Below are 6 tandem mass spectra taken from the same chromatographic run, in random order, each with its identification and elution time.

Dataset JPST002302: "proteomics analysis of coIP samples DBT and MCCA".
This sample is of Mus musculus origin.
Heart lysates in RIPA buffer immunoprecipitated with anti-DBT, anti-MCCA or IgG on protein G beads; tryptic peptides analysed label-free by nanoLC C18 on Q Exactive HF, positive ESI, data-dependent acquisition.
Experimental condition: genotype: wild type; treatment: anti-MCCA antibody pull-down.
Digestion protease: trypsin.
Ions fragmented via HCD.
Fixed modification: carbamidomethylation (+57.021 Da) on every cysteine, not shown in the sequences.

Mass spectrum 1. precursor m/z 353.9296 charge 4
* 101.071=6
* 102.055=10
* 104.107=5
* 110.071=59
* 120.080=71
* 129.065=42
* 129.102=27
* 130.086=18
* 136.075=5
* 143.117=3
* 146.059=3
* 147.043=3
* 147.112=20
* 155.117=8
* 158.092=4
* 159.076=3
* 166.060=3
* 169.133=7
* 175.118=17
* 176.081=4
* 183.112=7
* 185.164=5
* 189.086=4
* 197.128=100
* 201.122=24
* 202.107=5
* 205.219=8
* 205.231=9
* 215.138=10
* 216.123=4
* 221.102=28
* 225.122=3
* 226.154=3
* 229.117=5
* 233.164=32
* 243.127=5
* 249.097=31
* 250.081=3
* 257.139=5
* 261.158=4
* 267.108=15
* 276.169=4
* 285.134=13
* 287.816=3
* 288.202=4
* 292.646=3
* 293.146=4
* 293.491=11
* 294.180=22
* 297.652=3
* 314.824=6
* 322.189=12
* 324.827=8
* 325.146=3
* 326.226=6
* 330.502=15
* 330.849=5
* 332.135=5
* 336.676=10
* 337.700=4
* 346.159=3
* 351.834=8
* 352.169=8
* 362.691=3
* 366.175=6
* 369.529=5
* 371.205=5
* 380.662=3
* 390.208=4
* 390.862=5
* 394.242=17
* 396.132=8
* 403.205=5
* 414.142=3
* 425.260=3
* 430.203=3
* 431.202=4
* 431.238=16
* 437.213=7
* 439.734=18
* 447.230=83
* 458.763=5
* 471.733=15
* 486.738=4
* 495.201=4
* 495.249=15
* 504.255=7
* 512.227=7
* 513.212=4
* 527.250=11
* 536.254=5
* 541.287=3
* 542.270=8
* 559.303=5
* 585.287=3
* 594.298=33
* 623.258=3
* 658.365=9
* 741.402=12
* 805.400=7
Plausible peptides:
* EIVEHM(ox)VQHFK [0.99]
Fragment matches: 147.112: y1; 294.180: y2; 431.238: y3; 216.123: y3++; 559.303: y4; 658.365: y5; 805.400: y6; 403.205: y6++; 471.733: y7++; 314.824: y7+++; 536.254: y8++; 390.862: y9+++; 129.102: y1-H2O; 130.086: y1-NH3; 276.169: y2-H2O; 541.287: y4-H2O; 542.270: y4-NH3; 741.402: y6-CH4SO; 371.205: y6-CH4SO++; 439.734: y7-CH4SO++; 504.255: y8-CH4SO++; 527.250: y8-H2O++; 225.122: b2-H2O; 102.055: a1; 215.138: a2; 366.175: internal VEH; 396.132: internal EHM(ox)-H2O; 414.142: internal EHM(ox); 512.227: internal HM(ox)VQ; 513.212: internal VEHM(ox); 101.071: immonium Q; 110.071: immonium H; 120.080: immonium F
Eluted at 9.9 min

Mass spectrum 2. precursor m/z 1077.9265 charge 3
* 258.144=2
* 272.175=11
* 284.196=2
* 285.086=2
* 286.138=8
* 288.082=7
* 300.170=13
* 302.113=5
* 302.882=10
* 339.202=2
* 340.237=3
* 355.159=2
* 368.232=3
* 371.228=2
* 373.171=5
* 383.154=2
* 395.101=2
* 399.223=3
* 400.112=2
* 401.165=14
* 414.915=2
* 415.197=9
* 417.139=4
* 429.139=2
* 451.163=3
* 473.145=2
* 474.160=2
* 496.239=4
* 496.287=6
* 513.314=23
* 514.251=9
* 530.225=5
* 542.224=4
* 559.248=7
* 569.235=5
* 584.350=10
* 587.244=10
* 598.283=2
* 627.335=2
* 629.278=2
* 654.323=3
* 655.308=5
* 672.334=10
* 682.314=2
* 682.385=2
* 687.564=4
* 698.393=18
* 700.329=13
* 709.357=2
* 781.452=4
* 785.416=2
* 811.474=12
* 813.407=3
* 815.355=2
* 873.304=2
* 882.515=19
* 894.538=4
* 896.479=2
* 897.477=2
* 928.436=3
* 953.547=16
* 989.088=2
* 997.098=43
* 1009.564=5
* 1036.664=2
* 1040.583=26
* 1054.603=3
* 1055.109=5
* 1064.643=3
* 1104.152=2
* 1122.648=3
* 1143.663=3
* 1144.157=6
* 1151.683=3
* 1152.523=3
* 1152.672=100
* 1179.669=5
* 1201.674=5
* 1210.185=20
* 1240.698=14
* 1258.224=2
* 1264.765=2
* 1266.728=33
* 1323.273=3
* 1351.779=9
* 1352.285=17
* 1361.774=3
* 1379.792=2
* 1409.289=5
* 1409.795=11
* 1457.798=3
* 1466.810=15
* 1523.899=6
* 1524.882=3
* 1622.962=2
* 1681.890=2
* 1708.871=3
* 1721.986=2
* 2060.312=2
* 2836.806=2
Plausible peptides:
* LWDDGIIDPVDTRLVLGLSLSAALNAPIQR [0.99]
Fragment matches: 513.314: y4; 584.350: y5; 698.393: y6; 811.474: y7; 882.515: y8; 953.547: y9; 1040.583: y10; 1240.698: y12; 1523.899: y15; 1622.962: y16; 997.098: y19++; 1054.603: y20++; 1104.152: y21++; 1152.672: y22++; 1210.185: y23++; 1266.728: y24++; 1323.273: y25++; 1351.779: y26++; 1409.289: y27++; 1466.810: y28++; 300.170: b2; 415.197: b3; 530.225: b4; 587.244: b5; 700.329: b6; 813.407: b7; 928.436: b8; 496.287: y4-NH3; 1143.663: y22-H2O++; 1144.157: y22-NH3++; 1201.674: y23-NH3++; 1258.224: y24-NH3++; 1457.798: y28-H2O++; 569.235: b5-H2O; 682.314: b6-H2O; 272.175: a2; 559.248: a5; 672.334: a6; 785.416: a7; 258.144: internal GLS; 284.196: internal GII; 286.138: internal DGI; 288.082: internal DDG; 302.113: internal WD; 339.202: internal PIQ; 371.228: internal LGLS; 399.223: internal DGII; 401.165: internal DDGI; 417.139: internal WDD; 474.160: internal WDDG; 682.385: internal PVDTRL; 1055.109: y20++ isotope; 1352.285: y26++ isotope; 1409.795: y27++ isotope
Eluted at 41.8 min

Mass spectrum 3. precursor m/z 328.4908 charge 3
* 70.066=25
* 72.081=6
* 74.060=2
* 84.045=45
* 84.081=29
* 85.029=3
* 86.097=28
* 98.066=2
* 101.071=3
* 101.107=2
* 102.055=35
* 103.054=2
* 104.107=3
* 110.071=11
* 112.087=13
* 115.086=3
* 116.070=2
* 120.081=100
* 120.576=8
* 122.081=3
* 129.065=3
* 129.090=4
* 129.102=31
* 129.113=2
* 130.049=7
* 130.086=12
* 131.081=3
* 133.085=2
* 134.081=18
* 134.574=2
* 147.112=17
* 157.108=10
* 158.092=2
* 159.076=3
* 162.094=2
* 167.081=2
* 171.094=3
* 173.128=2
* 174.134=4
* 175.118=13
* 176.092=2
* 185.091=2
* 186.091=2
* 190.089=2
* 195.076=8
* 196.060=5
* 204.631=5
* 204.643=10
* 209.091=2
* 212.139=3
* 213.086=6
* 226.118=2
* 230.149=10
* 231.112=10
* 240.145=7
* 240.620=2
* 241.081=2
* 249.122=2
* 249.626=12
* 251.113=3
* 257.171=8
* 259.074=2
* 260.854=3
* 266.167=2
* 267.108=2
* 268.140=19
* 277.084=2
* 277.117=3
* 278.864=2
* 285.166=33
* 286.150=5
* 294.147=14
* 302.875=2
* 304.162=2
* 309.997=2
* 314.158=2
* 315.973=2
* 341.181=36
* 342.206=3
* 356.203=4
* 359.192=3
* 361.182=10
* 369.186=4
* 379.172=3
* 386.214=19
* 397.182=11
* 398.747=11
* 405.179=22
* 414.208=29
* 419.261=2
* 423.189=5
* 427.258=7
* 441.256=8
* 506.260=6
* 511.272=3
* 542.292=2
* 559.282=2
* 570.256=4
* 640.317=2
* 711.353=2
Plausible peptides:
* RQEFEM(ox)K [0.99]
Fragment matches: 147.112: y1; 74.060: y1++; 294.147: y2; 423.189: y3; 570.256: y4; 285.166: b2; 414.208: b3; 129.102: y1-H2O; 130.086: y1-NH3; 230.149: y2-CH4SO; 359.192: y3-CH4SO; 405.179: y3-H2O; 506.260: y4-CH4SO; 268.140: b2-NH3; 134.081: b2-H2O++; 134.574: b2-NH3++; 397.182: b3-NH3; 129.113: a1; 257.171: a2; 386.214: a3; 84.045: immonium E-H2O; 84.081: immonium K-NH3; 101.071: immonium Q; 101.107: immonium K; 102.055: immonium E; 112.087: immonium R-NH3; 120.081: immonium F
Eluted at 5.7 min

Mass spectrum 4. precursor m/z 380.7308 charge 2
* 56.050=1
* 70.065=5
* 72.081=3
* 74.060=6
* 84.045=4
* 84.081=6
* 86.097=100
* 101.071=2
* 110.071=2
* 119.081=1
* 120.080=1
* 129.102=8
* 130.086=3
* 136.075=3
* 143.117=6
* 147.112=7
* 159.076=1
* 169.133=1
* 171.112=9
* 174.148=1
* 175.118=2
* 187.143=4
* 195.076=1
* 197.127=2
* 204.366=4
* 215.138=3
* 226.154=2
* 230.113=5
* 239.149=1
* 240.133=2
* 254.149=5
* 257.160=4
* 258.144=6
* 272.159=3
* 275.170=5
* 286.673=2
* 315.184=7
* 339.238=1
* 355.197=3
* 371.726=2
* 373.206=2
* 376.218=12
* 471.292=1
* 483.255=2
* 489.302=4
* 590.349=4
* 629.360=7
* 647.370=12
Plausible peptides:
* LGTLTQK [0.99]
Fragment matches: 147.112: y1; 275.170: y2; 376.218: y3; 489.302: y4; 590.349: y5; 647.370: y6; 171.112: b2; 272.159: b3; 129.102: y1-H2O; 130.086: y1-NH3; 257.160: y2-H2O; 258.144: y2-NH3; 471.292: y4-H2O; 286.673: y5-H2O++; 629.360: y6-H2O; 315.184: y6-H2O++; 254.149: b3-H2O; 143.117: a2; 371.726: precursor-H2O++; 159.076: internal GT; 187.143: internal TL-CO; 197.127: internal TL-H2O; 215.138: internal TL; 230.113: internal TQ; 373.206: internal GTLT; 74.060: immonium T; 84.045: immonium Q-NH3; 84.081: immonium K-NH3; 86.097: immonium L/I; 101.071: immonium Q
Eluted at 7.8 min

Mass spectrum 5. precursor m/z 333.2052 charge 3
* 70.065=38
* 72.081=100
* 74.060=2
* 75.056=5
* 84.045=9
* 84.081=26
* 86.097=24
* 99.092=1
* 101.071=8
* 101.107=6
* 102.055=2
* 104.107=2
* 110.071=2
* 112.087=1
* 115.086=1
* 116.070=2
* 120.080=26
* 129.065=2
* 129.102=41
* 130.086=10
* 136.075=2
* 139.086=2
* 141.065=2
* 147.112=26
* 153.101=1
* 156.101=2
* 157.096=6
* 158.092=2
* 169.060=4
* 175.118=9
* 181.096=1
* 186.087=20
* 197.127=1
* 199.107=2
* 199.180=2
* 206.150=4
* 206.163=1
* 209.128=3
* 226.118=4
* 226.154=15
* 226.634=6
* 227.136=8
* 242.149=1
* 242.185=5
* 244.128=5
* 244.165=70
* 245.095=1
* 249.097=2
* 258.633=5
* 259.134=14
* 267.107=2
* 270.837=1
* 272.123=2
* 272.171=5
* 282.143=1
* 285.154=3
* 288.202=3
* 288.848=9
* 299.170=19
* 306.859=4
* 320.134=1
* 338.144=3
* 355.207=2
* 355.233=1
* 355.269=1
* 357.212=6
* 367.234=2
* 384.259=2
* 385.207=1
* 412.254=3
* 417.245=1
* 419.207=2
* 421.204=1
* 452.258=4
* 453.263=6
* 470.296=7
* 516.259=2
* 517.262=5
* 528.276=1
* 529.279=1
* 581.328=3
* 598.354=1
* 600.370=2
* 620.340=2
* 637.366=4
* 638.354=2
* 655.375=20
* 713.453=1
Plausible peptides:
* VGQLLKDPK [0.95]
Fragment matches: 147.112: y1; 74.060: y1++; 244.165: y2; 600.370: y5; 713.453: y6; 157.096: b2; 285.154: b3; 130.086: y1-NH3; 226.154: y2-H2O; 227.136: y2-NH3; 412.254: y7-H2O++; 139.086: b2-H2O; 417.245: b8-H2O++; 129.102: a2; 158.092: internal GQ-CO; 186.087: internal GQ; 242.149: internal QL; 242.185: internal LK; 244.128: internal KD; 299.170: internal GQL; 355.233: internal QLL; 355.269: internal LLK; 357.212: internal LKD; 470.296: internal LLKD; 70.065: immonium P; 72.081: immonium V; 84.045: immonium Q-NH3; 84.081: immonium K-NH3; 86.097: immonium L/I; 101.071: immonium Q; 101.107: immonium K
Eluted at 9.7 min

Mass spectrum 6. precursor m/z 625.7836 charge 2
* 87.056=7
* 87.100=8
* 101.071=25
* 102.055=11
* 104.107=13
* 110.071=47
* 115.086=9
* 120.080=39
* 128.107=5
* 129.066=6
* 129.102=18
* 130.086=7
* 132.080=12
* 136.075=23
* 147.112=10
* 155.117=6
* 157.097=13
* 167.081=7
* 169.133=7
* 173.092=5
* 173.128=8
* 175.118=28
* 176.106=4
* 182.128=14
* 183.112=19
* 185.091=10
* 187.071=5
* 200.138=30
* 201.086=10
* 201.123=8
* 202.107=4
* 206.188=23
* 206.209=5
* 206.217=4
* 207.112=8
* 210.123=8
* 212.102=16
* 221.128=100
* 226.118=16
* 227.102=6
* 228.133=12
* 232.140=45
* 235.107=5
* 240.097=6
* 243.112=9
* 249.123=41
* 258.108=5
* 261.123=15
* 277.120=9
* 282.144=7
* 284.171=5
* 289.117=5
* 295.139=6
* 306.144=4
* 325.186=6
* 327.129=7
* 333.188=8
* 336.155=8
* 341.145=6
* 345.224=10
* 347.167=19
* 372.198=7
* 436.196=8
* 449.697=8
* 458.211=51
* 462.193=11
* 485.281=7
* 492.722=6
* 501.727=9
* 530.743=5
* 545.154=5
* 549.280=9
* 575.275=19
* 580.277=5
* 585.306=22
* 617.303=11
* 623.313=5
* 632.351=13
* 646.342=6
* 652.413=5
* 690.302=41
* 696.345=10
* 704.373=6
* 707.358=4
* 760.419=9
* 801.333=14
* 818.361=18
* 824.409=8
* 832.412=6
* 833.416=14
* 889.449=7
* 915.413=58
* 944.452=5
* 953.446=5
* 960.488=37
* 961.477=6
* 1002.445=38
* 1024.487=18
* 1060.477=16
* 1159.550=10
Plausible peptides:
* TFSPQDLDDGR [0.99]
Fragment matches: 175.118: y1; 232.140: y2; 347.167: y3; 462.193: y4; 575.275: y5; 690.302: y6; 818.361: y7; 915.413: y8; 458.211: y8++; 1002.445: y9; 501.727: y9++; 249.123: b2; 336.155: b3; 801.333: y7-NH3; 449.697: y8-NH3++; 492.722: y9-H2O++; 221.128: a2; 341.145: internal PQD; 101.071: immonium Q; 120.080: immonium F
Eluted at 18.0 min